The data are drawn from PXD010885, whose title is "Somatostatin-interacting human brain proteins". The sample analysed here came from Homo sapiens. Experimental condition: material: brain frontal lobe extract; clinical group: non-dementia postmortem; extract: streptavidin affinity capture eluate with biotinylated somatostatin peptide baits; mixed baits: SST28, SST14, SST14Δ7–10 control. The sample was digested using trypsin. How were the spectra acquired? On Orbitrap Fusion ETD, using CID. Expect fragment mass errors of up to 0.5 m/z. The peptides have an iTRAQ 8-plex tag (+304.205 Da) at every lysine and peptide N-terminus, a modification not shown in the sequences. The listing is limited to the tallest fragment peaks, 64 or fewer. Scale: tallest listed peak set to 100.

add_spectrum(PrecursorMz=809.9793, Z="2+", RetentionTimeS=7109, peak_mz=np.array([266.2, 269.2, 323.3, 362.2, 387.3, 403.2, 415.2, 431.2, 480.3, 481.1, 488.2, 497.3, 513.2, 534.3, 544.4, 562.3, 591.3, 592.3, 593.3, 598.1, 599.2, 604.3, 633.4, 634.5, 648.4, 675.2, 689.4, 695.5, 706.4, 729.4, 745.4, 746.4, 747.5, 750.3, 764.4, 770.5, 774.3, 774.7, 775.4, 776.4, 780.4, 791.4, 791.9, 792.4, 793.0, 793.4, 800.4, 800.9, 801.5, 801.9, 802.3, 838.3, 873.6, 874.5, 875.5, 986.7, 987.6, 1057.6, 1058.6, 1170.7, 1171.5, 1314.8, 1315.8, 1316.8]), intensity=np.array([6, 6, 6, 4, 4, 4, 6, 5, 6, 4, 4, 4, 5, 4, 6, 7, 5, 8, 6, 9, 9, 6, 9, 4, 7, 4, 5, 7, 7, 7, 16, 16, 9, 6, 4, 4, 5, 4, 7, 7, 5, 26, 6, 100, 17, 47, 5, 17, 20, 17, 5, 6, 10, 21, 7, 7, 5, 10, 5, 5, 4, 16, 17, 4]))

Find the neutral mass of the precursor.
1617.944 Da, the result of (m/z minus 1.00728) times 2.

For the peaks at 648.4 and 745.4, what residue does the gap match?
gap=97.0; residue=proline (P); residue mass=97.1

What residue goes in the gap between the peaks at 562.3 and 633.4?
Spacing 71.1 -> alanine (A), residue mass 71.0.

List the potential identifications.
GSLALQPFLVGGR
Probability correct: 0.99

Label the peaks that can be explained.
b1+ 362.2, b2-H2O+ 431.2, a3+ 534.3, b3-H2O+ 544.4, b3+ 562.3, b4+ 633.4, b4+ M+1 634.5, y6+ 648.4, y7+ 745.4, b5+ 746.4, b5+ M+1 747.5, p-H2O++ 800.9, y8+ 873.6, b6+ 874.5, b6+ M+1 875.5, y9+ 986.7, y9+ M+1 987.6, y10+ 1057.6, y10+ M+1 1058.6, y11+ 1170.7, y11+ M+1 1171.5

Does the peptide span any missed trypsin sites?
No missed sites.

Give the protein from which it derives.
Leucine-rich repeat LGI family member 3 (LGI3, Q8N145), residues 466 to 478.

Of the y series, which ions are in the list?
y6, y7, y8, y9, y10 and y11.